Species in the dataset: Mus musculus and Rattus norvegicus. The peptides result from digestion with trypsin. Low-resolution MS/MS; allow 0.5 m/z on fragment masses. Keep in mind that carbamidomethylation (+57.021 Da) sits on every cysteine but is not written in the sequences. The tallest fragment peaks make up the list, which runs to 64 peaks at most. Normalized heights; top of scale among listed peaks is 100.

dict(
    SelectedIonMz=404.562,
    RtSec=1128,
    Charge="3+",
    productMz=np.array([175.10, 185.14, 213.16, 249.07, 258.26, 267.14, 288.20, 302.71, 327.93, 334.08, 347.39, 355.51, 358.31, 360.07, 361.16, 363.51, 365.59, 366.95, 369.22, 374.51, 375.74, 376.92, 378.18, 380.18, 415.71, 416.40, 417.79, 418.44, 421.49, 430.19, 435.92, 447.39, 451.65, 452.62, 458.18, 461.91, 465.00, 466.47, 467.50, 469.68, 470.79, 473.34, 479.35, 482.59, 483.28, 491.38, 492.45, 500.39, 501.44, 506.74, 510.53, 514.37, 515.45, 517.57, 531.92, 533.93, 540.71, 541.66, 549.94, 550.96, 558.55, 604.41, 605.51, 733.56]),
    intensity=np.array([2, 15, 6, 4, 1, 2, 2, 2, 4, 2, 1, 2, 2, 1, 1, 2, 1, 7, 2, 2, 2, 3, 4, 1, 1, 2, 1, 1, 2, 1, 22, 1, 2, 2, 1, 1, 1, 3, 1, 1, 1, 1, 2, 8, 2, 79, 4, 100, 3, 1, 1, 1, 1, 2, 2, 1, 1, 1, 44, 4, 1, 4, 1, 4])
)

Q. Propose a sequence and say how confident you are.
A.
1. LVEHESTKLR, probability 0.99

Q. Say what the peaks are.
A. 185.14: a2, 213.16: b2, 288.20: y2, 435.92: y7(2+), 491.38: y8-H2O(2+), 500.39: y8(2+), 549.94: y9(2+), 604.41: y5, 605.51: y5+i, 733.56: y6

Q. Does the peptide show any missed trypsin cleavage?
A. The peptide has 1, after K8.